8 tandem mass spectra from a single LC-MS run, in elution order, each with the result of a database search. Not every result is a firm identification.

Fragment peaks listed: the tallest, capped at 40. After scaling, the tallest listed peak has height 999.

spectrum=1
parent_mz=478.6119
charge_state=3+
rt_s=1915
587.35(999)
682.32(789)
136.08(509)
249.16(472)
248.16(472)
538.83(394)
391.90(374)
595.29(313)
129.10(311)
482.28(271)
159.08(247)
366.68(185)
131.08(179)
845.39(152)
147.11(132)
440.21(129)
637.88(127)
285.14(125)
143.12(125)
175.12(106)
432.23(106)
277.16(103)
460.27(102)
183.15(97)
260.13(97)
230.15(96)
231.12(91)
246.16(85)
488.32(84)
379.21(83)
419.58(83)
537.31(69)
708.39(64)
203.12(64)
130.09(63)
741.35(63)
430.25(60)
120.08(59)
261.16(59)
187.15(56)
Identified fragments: a2 131.08 | b2 159.08 | y1 175.12 | b3 260.13 | y11(3+) 391.90 | y9(2+) 482.28 | y10(2+) 538.83 | y11(2+) 587.35 | y12(2+) 637.88 | y7 708.39
Matches:
1. SATPLVRPGNPAPR isolated at M+1, 0.90
Mods: none
Molecular formula: C62H105N21O18
Stretches of unproven order: S1-A2, V6-R7, P8-P13

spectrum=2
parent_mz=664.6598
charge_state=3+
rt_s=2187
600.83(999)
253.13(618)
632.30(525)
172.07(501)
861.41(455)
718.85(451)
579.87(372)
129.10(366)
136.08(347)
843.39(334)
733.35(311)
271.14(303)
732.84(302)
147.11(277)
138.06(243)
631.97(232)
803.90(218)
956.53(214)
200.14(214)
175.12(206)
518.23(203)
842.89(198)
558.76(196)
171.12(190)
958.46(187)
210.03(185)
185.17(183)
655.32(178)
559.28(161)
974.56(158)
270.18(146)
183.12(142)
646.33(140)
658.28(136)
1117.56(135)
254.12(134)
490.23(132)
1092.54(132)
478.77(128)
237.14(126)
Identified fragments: y1-18 129.10 | immonium Y 136.08 | y1 147.11 | b2 172.07 | b3-18 253.13 | b3-17 254.12 | b3 271.14 | y9(2+) 478.77 | y13(2+) 718.85 | y15(2+) 803.90 | y16(2+) 861.41 | y9 956.53
Matches:
1. NGVDGIYDSDPNKN[+0.9840]ANAVK, 0.30
2. NGVDGIYDSDPN[+0.9840]KNANAVK, 0.30
3. NGVDGIYDSDPNKNAN[+0.9840]AVK, 0.25

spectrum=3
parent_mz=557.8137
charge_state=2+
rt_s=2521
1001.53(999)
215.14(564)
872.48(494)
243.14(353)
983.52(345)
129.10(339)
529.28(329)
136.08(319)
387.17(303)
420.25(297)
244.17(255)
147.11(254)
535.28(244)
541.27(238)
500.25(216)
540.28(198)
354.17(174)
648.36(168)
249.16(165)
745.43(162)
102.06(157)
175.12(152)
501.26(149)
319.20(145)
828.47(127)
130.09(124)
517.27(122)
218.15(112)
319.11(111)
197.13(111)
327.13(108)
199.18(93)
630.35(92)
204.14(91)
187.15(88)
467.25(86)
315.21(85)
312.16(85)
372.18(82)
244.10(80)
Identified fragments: immonium E 102.06 | y1-18 129.10 | y1-17 130.09 | y1 147.11 | a2 215.14 | y2 218.15 | b2 243.14 | y3 319.20 | b3 354.17 | y4 420.25 | b4 467.25 | y9(2+) 501.26 | y5-18 517.27 | y5 535.28 | y6-18 630.35 | y6 648.36 | y8 872.48 | y9-18 983.52 | y9 1001.53
Matches:
1. IEE[-18.0106]LLDTTAK, 0.85
Mods: dehydration on E3
Molecular formula: C49H83N11O18
Stretches of unproven order: none

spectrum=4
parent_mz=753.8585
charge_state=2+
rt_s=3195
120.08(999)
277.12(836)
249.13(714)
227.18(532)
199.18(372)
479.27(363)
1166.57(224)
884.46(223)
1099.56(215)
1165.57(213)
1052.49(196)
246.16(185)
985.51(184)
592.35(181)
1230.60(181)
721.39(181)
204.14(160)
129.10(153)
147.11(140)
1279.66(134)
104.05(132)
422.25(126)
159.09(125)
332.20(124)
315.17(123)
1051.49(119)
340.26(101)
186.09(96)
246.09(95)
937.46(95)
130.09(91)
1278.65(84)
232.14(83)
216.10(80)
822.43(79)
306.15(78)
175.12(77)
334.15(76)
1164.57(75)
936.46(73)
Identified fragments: nothing assigned
Matches: no peptide assigned

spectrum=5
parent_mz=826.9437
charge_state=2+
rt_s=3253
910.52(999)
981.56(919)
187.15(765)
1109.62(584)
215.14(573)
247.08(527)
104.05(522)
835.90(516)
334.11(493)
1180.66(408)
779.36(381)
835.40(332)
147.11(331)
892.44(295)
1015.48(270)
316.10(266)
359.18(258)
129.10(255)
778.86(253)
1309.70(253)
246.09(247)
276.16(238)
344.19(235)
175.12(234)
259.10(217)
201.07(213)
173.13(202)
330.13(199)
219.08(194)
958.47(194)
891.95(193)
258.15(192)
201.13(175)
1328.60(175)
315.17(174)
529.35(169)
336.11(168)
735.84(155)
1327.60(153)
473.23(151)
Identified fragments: y1 175.12 | a2 187.15 | b2 215.14 | internal EE 259.10 | internal EEA 330.13 | b3 344.19 | b4 473.23 | y5 529.35 | y9 910.52 | y10 981.56 | y11 1109.62 | y12 1180.66 | y13 1309.70
Matches:
1. TLEEAQAGD[-18.0106]NIGALLR, 0.85
Mods: dehydration on D9
Molecular formula: C70H117N21O25
Stretches of unproven order: T1-L2, G8-I11, G12-L15

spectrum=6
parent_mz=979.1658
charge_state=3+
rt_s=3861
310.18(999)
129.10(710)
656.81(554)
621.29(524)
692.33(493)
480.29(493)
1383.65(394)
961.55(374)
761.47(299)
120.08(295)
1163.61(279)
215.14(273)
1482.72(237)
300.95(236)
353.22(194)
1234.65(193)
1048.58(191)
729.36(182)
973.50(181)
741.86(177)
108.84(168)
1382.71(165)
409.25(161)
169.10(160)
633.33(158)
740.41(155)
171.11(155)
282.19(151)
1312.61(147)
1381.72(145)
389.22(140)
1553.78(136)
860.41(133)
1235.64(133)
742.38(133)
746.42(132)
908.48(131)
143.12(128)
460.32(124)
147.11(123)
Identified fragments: immonium F 120.08 | a2 143.12 | internal PA 169.10 | b2 171.11 | internal PAI 282.19 | y2 310.18 | internal PAIA 353.22 | internal AVAF 389.22 | y3 409.25 | y4 480.29 | b11(2+) 621.29 | b12(2+) 656.81 | b13(2+) 692.33 | b14(2+) 741.86 | y7 761.47 | b8 908.48 | y10 1048.58 | y11 1163.61 | y12 1234.65 | b12 1312.61 | y13 1381.72 | y13 M+1 1382.71 | b13 1383.65 | b14 1482.72
Matches:
1. AVLEMVHQSMDAAVAFAN[+0.9840]GETPAIAVKY isolated at M+1, 0.90
Mods: deamidation on N18
Molecular formula: C130H204N32O41S2
Stretches of unproven order: A1-V2, L3-Q8, S9-D11, G19-T21, P22-I24, K27-Y28

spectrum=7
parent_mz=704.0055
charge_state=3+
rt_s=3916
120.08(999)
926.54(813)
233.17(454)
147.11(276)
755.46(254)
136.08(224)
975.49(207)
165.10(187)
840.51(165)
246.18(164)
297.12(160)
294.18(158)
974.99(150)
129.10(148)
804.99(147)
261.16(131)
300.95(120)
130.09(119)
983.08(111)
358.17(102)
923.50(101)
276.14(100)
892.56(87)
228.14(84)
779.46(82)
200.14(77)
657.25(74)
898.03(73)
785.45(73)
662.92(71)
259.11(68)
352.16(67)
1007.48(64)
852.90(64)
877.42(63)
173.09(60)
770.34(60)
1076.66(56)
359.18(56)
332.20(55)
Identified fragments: immonium F 120.08 | y1-18 129.10 | y1-17 130.09 | immonium Y 136.08 | y1 147.11 | b2-17 259.11 | b2 276.14 | y2 294.18 | b5 657.25 | b6 770.34 | y9 1007.48
Matches:
1. FQDELIAYVDANANDLFK and an aluminium ion in place of three protons (+23.958 Da), position not fixed by the fragments, 0.40

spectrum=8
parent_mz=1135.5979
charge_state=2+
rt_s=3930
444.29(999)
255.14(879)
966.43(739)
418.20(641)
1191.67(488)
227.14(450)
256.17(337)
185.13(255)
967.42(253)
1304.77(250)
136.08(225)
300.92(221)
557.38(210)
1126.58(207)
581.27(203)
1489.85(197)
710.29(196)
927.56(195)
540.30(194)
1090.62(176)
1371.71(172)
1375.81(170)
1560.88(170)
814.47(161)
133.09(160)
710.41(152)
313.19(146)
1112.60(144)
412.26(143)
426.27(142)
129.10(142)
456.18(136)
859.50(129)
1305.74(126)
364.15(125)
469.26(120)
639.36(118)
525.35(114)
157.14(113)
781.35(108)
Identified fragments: y1-18 129.10 | immonium Y 136.08 | internal AI-28 157.14 | internal AI 185.13 | a2 227.14 | b2 255.14 | b3 418.20 | y4-18 426.27 | y4 444.29 | internal YYE 456.18 | y5 557.38 | b4 581.27 | b6 781.35 | y7 814.47 | y8 927.56 | b8 966.43 | y9 1090.62 | y10 1191.67 | y11 1304.77 | y12 1375.81 | y13 1489.85 | y14 1560.88
Matches:
1. [+26.0157]-EVYYEANAITYLQELPSIK, 0.90
Mods: an acetaldehyde adduct on the N-terminus
Stretches of unproven order: E1-V2, Q13-E14, P16-K19

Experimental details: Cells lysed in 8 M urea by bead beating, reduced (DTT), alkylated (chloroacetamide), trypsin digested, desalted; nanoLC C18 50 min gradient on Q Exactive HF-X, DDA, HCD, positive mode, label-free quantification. Sample details: material: bacterial cells; medium: meat simulation medium; time: exponential growth phase. For digestion, trypsin was used. Run on Q Exactive HF-X, fragmented with HCD.